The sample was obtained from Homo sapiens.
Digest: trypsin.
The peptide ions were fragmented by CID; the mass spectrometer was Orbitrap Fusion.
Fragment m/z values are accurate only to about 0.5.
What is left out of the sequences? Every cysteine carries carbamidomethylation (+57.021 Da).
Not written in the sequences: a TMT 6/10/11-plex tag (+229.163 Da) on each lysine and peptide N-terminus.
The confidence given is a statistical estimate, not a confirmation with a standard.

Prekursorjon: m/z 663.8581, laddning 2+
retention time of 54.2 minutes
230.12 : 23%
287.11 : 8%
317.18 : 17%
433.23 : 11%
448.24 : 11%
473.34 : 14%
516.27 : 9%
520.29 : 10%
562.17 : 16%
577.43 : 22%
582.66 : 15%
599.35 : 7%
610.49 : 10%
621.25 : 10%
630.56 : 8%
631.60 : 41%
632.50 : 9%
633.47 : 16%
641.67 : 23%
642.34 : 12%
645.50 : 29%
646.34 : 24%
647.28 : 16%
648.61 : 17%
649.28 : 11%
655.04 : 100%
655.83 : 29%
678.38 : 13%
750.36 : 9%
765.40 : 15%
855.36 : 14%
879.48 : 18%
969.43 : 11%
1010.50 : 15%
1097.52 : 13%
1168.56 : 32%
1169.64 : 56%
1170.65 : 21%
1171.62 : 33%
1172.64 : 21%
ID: SMNSTGSGK (near certain)
PTMs: only the fixed ones
Chemical formula: C48[13C]8H97N13[15N]2O19S
Calculated mass: 1325.7015 Da
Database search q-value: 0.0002
From protein: Protein ITPRID2 (ITPRID2, P28290)
Order taken from the database: G8-K9
Ions assigned: b1+ 317.18 | y2+ 433.23 | b2+ 448.24 | y3+ 520.29 | b3+ 562.17 | y4+ 577.43 | b4+ 649.28 | precursor-H2O++ 655.04 | y5+ 678.38 | b5+ 750.36 | y6+ 765.40 | y7+ 879.48 | y8+ 1010.50